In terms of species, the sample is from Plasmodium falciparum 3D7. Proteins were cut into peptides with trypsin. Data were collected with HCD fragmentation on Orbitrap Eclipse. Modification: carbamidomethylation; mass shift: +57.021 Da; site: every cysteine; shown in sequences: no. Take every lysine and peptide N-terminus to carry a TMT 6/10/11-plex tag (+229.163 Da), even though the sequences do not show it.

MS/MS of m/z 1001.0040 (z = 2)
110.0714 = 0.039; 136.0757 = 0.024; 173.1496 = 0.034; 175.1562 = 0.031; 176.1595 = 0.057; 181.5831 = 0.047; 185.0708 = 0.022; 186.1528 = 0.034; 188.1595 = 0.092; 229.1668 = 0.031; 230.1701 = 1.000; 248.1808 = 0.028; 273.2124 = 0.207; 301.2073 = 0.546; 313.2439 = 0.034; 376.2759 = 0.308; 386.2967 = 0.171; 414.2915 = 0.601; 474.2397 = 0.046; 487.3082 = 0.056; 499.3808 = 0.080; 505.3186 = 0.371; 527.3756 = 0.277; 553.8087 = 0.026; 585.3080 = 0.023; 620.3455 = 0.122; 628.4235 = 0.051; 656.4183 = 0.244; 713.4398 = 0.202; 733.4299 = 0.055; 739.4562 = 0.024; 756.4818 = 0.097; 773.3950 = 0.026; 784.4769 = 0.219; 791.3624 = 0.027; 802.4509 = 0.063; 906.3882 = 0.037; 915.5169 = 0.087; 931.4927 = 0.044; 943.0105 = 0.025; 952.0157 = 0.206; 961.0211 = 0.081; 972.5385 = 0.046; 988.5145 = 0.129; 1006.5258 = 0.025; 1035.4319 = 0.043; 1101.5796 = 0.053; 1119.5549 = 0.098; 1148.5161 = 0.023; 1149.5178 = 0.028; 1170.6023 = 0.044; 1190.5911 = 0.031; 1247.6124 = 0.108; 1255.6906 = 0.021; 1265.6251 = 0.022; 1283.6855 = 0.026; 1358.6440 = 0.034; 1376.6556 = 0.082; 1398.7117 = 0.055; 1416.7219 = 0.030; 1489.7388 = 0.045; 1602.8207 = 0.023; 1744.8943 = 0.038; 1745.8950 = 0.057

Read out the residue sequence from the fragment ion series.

Neutral mass 1999.993 Da (precursor m/z 1001.0040, 2+).

From a start of water plus a proton (19.018), the y ions read from the C-terminal end:
y1 376.2759: +357.2581 = K(+229.16)
y2 505.3186: +129.0427 = E
y3 620.3455: +115.0269 = D
y4 733.4299: +113.0844 = L/I
Spacing between the final y ion and MH+: 1267.57 = an unread stretch

The b-ion series, read from the N-terminus, with a start of 1.007 (one proton):
b1 301.2073: +300.2000 = A with the terminal +229.16
b2 414.2915: +113.0842 = L/I
b3 527.3756: +113.0841 = L/I
b4 656.4183: +129.0427 = E
b5 713.4398: +57.0215 = G
b6 784.4769: +71.0371 = A
b7 915.5169: +131.0400 = M
b8 972.5385: +57.0216 = G
b9 1101.5796: +129.0411 = E

From b 1101.5796, y 733.4299 and the neutral mass: 167.00 = S(+79.97)

With a calculated mass of 1999.994 Da, ALIEGAMGES(ph)IDEK is the matched peptide. Caveat: nothing in these steps tells L from I.

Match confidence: secure, 99%
Peak labels: cleaved tag (230.1701), a1 (273.2124), b1 (301.2073), y1 (376.2759), a2 (386.2967), b2 (414.2915), y2-H2O (487.3082), a3 (499.3808), y2 (505.3186), b3 (527.3756), y3 (620.3455), a4 (628.4235), b4 (656.4183), b5 (713.4398), y4 (733.4299), a6 (756.4818), b6 (784.4769), y5-H3PO4 (802.4509), b7 (915.5169), y6-H3PO4 (931.4927), precursor-H3PO4++ (952.0157), b8 (972.5385), y7-H3PO4 (988.5145), b9 (1101.5796), y8-H3PO4 (1119.5549), b10-H3PO4 (1170.6023), y9-H3PO4 (1190.5911), y10-H3PO4 (1247.6124), b11-H3PO4 (1283.6855), y11-H3PO4 (1376.6556), b12-H3PO4 (1398.7117), y12-H3PO4 (1489.7388), y13-H3PO4 (1602.8207)